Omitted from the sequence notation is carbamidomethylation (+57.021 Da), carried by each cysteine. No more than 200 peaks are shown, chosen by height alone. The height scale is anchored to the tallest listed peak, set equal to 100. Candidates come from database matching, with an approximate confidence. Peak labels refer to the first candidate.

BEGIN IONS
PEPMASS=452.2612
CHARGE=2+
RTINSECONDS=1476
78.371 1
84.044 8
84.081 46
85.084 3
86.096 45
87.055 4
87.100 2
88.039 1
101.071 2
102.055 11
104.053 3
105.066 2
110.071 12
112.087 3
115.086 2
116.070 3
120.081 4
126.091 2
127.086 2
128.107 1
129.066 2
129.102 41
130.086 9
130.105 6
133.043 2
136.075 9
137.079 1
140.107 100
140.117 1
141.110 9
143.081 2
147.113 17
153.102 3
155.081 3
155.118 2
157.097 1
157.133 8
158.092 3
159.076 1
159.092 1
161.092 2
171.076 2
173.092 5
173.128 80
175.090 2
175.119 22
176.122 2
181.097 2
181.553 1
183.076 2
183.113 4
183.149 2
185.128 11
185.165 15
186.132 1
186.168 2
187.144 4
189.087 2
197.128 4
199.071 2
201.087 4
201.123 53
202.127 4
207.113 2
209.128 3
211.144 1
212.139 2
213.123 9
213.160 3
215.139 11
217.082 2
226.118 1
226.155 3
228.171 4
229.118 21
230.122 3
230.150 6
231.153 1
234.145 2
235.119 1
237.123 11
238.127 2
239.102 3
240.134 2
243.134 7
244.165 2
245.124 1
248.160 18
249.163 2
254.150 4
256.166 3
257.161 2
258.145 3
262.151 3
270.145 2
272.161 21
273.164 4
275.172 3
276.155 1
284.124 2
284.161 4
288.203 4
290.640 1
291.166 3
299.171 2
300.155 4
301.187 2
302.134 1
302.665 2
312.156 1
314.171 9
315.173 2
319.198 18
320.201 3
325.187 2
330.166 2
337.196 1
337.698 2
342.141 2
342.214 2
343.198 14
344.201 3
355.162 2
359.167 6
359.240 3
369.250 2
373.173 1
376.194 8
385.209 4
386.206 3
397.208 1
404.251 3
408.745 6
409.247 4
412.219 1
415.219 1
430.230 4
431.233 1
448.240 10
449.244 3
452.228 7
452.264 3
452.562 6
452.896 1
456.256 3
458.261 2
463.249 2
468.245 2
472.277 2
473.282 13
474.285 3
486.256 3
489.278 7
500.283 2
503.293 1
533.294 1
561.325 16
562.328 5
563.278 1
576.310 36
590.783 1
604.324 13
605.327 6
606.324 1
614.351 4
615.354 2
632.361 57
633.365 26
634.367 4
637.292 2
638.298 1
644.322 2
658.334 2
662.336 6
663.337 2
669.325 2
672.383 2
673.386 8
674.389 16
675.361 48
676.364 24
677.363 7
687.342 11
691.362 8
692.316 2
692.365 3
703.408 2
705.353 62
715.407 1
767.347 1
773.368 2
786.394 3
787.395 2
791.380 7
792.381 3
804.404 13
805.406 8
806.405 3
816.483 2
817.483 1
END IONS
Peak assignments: 147.113 = y(1) +K, 248.160 = y(2) +T, 319.198 = y(3) +A, 448.240 = y(4) +E, 561.325 = y(5) +L, 632.361 = y(6) +A, 816.483 = y(7) +K(+56.03), 408.745 = y(7)(2+), 272.161 = b(2) +SK(+56.03), 343.198 = b(3) +A, 129.102 = y(1)-H2O, 130.086 = y(1)-NH3, 230.150 = y(2)-H2O, 301.187 = y(3)-H2O, 430.230 = y(4)-H2O, 614.351 = y(6)-H2O, 254.150 = b(2)-H2O, 325.187 = b(3)-H2O, 284.161 = b(5)-H2O(2+), 244.165 = a(2), 452.264 = parent(2+), 284.124 = int. EAT-H2O, 302.134 = int. EAT, 314.171 = int. ALE, 369.250 = int. K(+56.03)AL, 385.209 = int. ALEA, 415.219 = int. LEAT, 84.044 = imm. E-H2O, 84.081 = imm. K-NH3, 86.096 = imm. L/I, 102.055 = imm. E, 85.084 = imm. K-NH3 iso1, 87.100 = imm. L/I iso1, 130.105 = y(1)-H2O iso1, 231.153 = y(2)-H2O iso1, 249.163 = y(2) iso1, 273.164 = b(2) iso1, 315.173 = int. ALE iso1, 320.201 = y(3) iso1, 344.201 = b(3) iso1, 409.247 = y(7)(2+) iso1, 431.233 = y(4)-H2O iso1, 449.244 = y(4) iso1, 562.328 = y(5) iso1, 615.354 = y(6)-H2O iso1, 633.365 = y(6) iso1, 634.367 = y(6) iso2, 817.483 = y(7) iso1
Sequence: SK(+56.03)ALEATK
Conf.: 90%
Other possibilities: none found
Modifications: propionylation on K2
Elemental formula: C39H70N10O14
Monoisotopic mass: 902.5073 Da
Explained intensity: 33%
Precursor neutral mass: 902.508 Da
Stretches of unproven order: none

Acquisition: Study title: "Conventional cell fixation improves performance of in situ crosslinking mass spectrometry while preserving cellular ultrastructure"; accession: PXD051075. The study covers Escherichia coli and Homo sapiens. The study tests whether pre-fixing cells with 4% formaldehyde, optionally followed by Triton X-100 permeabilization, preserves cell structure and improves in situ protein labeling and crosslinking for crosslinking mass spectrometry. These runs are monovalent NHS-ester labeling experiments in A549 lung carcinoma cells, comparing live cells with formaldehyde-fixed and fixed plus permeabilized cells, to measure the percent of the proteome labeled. Sample conditions: strain: A549; material: cells; treatment: no fixation; dose: 1 mM labeling reagent; time: 30 min labeling; medium: Ham's F-12K with 10% FBS. The protease used was trypsin. Note that the data were acquired on Orbitrap Eclipse with HCD fragmentation.